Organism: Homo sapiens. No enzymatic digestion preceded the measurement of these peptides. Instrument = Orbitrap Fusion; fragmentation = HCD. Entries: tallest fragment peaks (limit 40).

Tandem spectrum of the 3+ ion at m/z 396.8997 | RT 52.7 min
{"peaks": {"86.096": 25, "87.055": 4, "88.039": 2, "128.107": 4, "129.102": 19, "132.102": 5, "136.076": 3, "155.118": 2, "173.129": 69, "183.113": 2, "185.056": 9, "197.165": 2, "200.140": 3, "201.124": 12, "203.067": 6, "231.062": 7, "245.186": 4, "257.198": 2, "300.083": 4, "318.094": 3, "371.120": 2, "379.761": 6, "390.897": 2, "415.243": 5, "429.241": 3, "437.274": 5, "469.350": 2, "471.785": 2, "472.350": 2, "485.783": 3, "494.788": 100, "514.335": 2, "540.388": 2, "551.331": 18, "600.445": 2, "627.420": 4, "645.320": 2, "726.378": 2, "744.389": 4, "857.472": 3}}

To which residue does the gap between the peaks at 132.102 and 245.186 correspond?
Gap 113.084: leucine or isoleucine (L/I), residue mass 113.084.

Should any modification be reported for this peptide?
No, nothing to report.

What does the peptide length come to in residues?
The peptide has 11 residues.

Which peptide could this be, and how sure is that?
SLDDSAKKVLL
Reliability: 99%

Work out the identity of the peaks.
[(132.10, "y1 +L"), (245.19, "y2 +L"), (472.35, "y4 +KV"), (600.45, "y5 +K"), (379.76, "y7(2+) +SA"), (437.27, "y8(2+) +D"), (494.79, "y9(2+) +D"), (551.33, "y10(2+) +L"), (201.12, "b2 +SL"), (485.78, "y9-H2O(2+)"), (183.11, "b2-H2O"), (173.13, "a2"), (390.90, "precursor-H2O(3+)"), (185.06, "int(DS-H2O)"), (200.14, "int(AK)"), (203.07, "int(DS)"), (231.06, "int(DD)"), (257.20, "int(KK)"), (300.08, "int(DDS-H2O)"), (318.09, "int(DDS)"), (469.35, "int(KKVL)"), (86.10, "L/I immonium"), (88.04, "D immonium")]

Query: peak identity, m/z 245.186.
m/z 245.186 represents y2, namely the last 2 residues (LL), charge 1+.

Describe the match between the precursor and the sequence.
Error in ppm: +0.9 (calculated m/z 396.8993).

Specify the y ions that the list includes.
y1, y2, y4, y5, y7, y8, y9 and y10.

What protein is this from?
Signal peptidase complex subunit 2 (SPCS2, Q15005), residues 59 to 69.